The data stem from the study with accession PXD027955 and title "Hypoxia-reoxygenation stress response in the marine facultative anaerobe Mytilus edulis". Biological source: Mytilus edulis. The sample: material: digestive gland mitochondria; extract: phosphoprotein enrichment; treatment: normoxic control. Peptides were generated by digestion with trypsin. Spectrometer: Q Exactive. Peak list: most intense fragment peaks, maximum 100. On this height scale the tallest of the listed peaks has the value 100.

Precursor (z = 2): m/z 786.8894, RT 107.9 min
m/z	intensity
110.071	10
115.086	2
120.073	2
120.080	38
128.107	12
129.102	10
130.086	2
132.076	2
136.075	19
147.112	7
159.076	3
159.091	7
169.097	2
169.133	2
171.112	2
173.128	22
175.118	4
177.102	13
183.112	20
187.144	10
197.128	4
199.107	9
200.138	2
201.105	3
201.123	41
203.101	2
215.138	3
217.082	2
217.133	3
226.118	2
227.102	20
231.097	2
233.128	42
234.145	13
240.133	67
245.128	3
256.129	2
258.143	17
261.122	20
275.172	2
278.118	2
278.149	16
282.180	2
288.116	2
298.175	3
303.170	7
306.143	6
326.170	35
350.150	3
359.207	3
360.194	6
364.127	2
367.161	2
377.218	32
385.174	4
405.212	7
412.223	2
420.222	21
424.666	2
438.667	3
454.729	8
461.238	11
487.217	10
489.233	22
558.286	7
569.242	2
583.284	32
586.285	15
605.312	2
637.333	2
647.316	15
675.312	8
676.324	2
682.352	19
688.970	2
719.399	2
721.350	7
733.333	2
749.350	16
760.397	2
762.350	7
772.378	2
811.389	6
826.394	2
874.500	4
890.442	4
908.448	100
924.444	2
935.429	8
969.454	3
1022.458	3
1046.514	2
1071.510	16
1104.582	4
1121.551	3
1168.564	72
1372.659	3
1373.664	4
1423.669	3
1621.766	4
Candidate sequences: {"VTGFPYPEVYWSK": "99%"}
Elemental formula: C78H105N15O20
Precursor error: -1.1 ppm
Share of listed intensity explained: 78%
Cleavages seen: 11 of 12
Species: Mytilus edulis
Neutral mass: 1571.764 Da
Residues whose order the peaks leave open: V1-T2
Explained peaks:
908.448 → y7+
1168.564 → y9+
240.133 → b3-H2O+
233.128 → int PY-CO
201.123 → b2+
120.080 → imm. F
326.170 → int PEV
377.218 → a4+
583.284 → y4+
173.128 → a2+
489.233 → int YPEV
420.222 → y3+
227.102 → int PE
261.122 → int PY
183.112 → b2-H2O+
136.075 → imm. Y
682.352 → y5+
258.143 → b3+
749.350 → int PYPEVY
1071.510 → y8+
586.285 → int PYPEV
647.316 → b6-H2O+
234.145 → y2+
129.102 → y1-H2O+
487.217 → int PYPE
199.107 → int PE-CO
454.729 → y7++
675.312 → int PEVYW
405.212 → b4+
159.091 → imm. W
147.112 → y1+
306.143 → int TGF
811.389 → y6+
890.442 → y7-H2O+
1373.664 → y11+ 13C
217.133 → int FP-CO
1372.659 → y11+
159.076 → int TG
245.128 → int FP
350.150 → int YW
130.086 → y1-NH3+